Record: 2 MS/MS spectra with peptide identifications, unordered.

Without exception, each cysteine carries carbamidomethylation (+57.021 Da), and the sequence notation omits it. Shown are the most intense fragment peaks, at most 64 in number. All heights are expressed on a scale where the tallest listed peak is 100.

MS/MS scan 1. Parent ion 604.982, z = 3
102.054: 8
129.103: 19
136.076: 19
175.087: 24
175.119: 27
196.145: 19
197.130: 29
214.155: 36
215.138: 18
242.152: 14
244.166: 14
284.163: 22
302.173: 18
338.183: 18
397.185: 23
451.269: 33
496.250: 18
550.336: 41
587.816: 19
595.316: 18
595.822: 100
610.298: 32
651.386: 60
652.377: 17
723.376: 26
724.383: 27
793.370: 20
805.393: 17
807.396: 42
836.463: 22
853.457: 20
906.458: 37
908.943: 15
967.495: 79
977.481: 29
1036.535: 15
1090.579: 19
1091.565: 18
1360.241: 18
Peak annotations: 102.054 = imm. E; 136.076 = imm. Y; 175.119 = y1; 338.183 = y2; 397.185 = b6^2; 496.250 = y4; 610.298 = y5; 723.376 = y6; 793.370 = b6; 836.463 = y7; 906.458 = b7; 977.481 = b8; 1090.579 = b9
Best hit: KM[+15.9949]QLM[+15.9949]ELAILNGTYR [99%]
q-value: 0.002; Organism: Homo sapiens

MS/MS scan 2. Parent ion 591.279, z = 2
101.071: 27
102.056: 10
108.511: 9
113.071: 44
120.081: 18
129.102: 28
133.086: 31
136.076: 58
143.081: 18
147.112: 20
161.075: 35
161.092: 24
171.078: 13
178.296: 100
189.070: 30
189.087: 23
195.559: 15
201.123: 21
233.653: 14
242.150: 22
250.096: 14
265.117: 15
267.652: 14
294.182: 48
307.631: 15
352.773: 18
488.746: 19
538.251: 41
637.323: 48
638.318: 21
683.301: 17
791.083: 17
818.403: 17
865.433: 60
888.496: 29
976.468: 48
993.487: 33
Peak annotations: 101.071 = imm. Q; 102.056 = imm. E; 120.081 = imm. F; 129.102 = y1-18; 147.112 = y1; 161.075 = a2; 189.070 = b2; 294.182 = y2; 538.251 = y4; 637.323 = y5; 865.433 = y7; 976.468 = y8-17; 993.487 = y8
Best hit: GMQDLVEDFK [99%]
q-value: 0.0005; Organism: Homo sapiens

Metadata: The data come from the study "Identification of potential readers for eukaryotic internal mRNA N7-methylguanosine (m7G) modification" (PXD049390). Organism: Homo sapiens. Digestion was done with trypsin. The mass spectrometer used for acquisition was Orbitrap Fusion Lumos.